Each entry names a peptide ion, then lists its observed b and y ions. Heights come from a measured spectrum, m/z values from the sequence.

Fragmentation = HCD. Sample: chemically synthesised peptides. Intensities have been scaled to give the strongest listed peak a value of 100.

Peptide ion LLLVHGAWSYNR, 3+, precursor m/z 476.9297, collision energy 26
mz 175.119 | RelativeIntensity 3 | ann y1
mz 227.175 | RelativeIntensity 22 | ann b2
mz 289.162 | RelativeIntensity 3 | ann y2
mz 340.259 | RelativeIntensity 1 | ann b3
mz 363.172 | RelativeIntensity 1 | ann y5 2+
mz 452.225 | RelativeIntensity 7 | ann y3
mz 495.731 | RelativeIntensity 100 | ann y8 2+
mz 539.257 | RelativeIntensity 18 | ann y4
mz 545.265 | RelativeIntensity 23 | ann y9 2+
mz 601.807 | RelativeIntensity 85 | ann y10 2+
mz 658.349 | RelativeIntensity 52 | ann y11 2+
mz 704.445 | RelativeIntensity 3 | ann b7
mz 725.337 | RelativeIntensity 13 | ann y5
mz 796.374 | RelativeIntensity 7 | ann y6
mz 853.395 | RelativeIntensity 38 | ann y7
mz 990.454 | RelativeIntensity 11 | ann y8

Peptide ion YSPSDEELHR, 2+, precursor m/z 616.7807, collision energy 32
mz 175.119 | RelativeIntensity 8 | ann y1
mz 251.103 | RelativeIntensity 8 | ann b2
mz 312.178 | RelativeIntensity 5 | ann y2
mz 399.691 | RelativeIntensity 1 | ann y6 2+
mz 425.262 | RelativeIntensity 6 | ann y3
mz 443.207 | RelativeIntensity 6 | ann y7 2+
mz 491.733 | RelativeIntensity 100 | ann y8 2+
mz 535.249 | RelativeIntensity 12 | ann y9 2+
mz 554.305 | RelativeIntensity 6 | ann y4
mz 683.347 | RelativeIntensity 10 | ann y5
mz 798.374 | RelativeIntensity 16 | ann y6
mz 885.406 | RelativeIntensity 30 | ann y7
mz 982.459 | RelativeIntensity 31 | ann y8
mz 1069.491 | RelativeIntensity 3 | ann y9

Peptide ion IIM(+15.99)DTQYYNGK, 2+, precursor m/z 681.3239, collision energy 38
mz 147.113 | RelativeIntensity 24 | ann y1
mz 204.134 | RelativeIntensity 77 | ann y2
mz 227.175 | RelativeIntensity 46 | ann b2
mz 318.177 | RelativeIntensity 97 | ann y3
mz 374.211 | RelativeIntensity 12 | ann b3
mz 481.241 | RelativeIntensity 100 | ann y4
mz 489.238 | RelativeIntensity 3 | ann b4
mz 644.304 | RelativeIntensity 66 | ann y5
mz 718.344 | RelativeIntensity 2 | ann b6
mz 772.362 | RelativeIntensity 18 | ann y6
mz 873.410 | RelativeIntensity 30 | ann y7
mz 988.437 | RelativeIntensity 23 | ann y8
mz 1044.471 | RelativeIntensity 4 | ann b8
mz 1135.472 | RelativeIntensity 7 | ann y9

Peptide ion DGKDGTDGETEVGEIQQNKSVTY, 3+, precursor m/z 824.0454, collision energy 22
mz 182.081 | RelativeIntensity 31 | ann y1
mz 283.129 | RelativeIntensity 100 | ann y2
mz 301.151 | RelativeIntensity 2 | ann b3
mz 382.197 | RelativeIntensity 2 | ann y3
mz 416.178 | RelativeIntensity 2 | ann b4
mz 469.229 | RelativeIntensity 2 | ann y4
mz 484.246 | RelativeIntensity 6 | ann y8 2+
mz 488.696 | RelativeIntensity 1 | ann b10 2+
mz 540.788 | RelativeIntensity 3 | ann y9 2+
mz 553.218 | RelativeIntensity 9 | ann b11 2+
mz 574.247 | RelativeIntensity 1 | ann b6
mz 597.324 | RelativeIntensity 3 | ann y5
mz 602.752 | RelativeIntensity 9 | ann b12 2+
mz 631.263 | RelativeIntensity 3 | ann b13 2+
mz 633.820 | RelativeIntensity 1 | ann y11 2+
mz 683.354 | RelativeIntensity 2 | ann y12 2+
mz 689.274 | RelativeIntensity 3 | ann b7
mz 695.784 | RelativeIntensity 20 | ann b14 2+
mz 711.367 | RelativeIntensity 8 | ann y6
mz 746.295 | RelativeIntensity 1 | ann b8
mz 752.326 | RelativeIntensity 11 | ann b15 2+
mz 816.355 | RelativeIntensity 8 | ann b16 2+
mz 839.426 | RelativeIntensity 10 | ann y7
mz 875.338 | RelativeIntensity 5 | ann b9
mz 880.384 | RelativeIntensity 6 | ann b17 2+
mz 937.406 | RelativeIntensity 5 | ann b18 2+
mz 967.484 | RelativeIntensity 12 | ann y8
mz 976.385 | RelativeIntensity 3 | ann b10
mz 1001.453 | RelativeIntensity 6 | ann b19 2+
mz 1027.979 | RelativeIntensity 2 | ann y19 2+
mz 1044.969 | RelativeIntensity 23 | ann b20 2+
mz 1085.493 | RelativeIntensity 27 | ann y20 2+
mz 1094.504 | RelativeIntensity 97 | ann b21 2+
mz 1105.428 | RelativeIntensity 8 | ann b11
mz 1145.027 | RelativeIntensity 25 | ann b22 2+
mz 1204.496 | RelativeIntensity 7 | ann b12
mz 1209.611 | RelativeIntensity 2 | ann y10
mz 1266.632 | RelativeIntensity 5 | ann y11
mz 1390.560 | RelativeIntensity 3 | ann b14

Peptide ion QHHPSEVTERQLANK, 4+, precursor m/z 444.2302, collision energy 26
mz 147.113 | RelativeIntensity 7 | ann y1
mz 261.156 | RelativeIntensity 4 | ann y2
mz 266.125 | RelativeIntensity 4 | ann b2
mz 294.138 | RelativeIntensity 1 | ann b5 2+
mz 332.193 | RelativeIntensity 3 | ann y3
mz 358.659 | RelativeIntensity 1 | ann b6 2+
mz 365.222 | RelativeIntensity 2 | ann y6 2+
mz 403.184 | RelativeIntensity 13 | ann b3
mz 429.743 | RelativeIntensity 4 | ann y7 2+
mz 445.277 | RelativeIntensity 1 | ann y4
mz 457.912 | RelativeIntensity 100 | ann y12 3+
mz 480.267 | RelativeIntensity 28 | ann y8 2+
mz 481.576 | RelativeIntensity 1 | ann b12 3+
mz 503.599 | RelativeIntensity 5 | ann y13 3+
mz 529.801 | RelativeIntensity 19 | ann y9 2+
mz 549.285 | RelativeIntensity 5 | ann y14 3+
mz 594.323 | RelativeIntensity 21 | ann y10 2+
mz 637.839 | RelativeIntensity 19 | ann y11 2+
mz 665.318 | RelativeIntensity 1 | ann b11 2+
mz 686.365 | RelativeIntensity 12 | ann y12 2+
mz 814.400 | RelativeIntensity 2 | ann b14 2+

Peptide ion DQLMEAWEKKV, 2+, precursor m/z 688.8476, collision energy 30
mz 118.086 | RelativeIntensity 1 | ann y1
mz 244.093 | RelativeIntensity 100 | ann b2
mz 246.181 | RelativeIntensity 17 | ann y2
mz 357.177 | RelativeIntensity 42 | ann b3
mz 374.276 | RelativeIntensity 19 | ann y3
mz 488.217 | RelativeIntensity 5 | ann b4
mz 503.319 | RelativeIntensity 7 | ann y4
mz 510.763 | RelativeIntensity 3 | ann y8 2+
mz 567.305 | RelativeIntensity 11 | ann y9 2+
mz 617.260 | RelativeIntensity 4 | ann b5
mz 630.308 | RelativeIntensity 2 | ann b10 2+
mz 631.334 | RelativeIntensity 6 | ann y10 2+
mz 760.435 | RelativeIntensity 11 | ann y6
mz 874.376 | RelativeIntensity 2 | ann b7
mz 889.478 | RelativeIntensity 17 | ann y7
mz 1003.419 | RelativeIntensity 2 | ann b8
mz 1020.518 | RelativeIntensity 23 | ann y8
mz 1133.602 | RelativeIntensity 15 | ann y9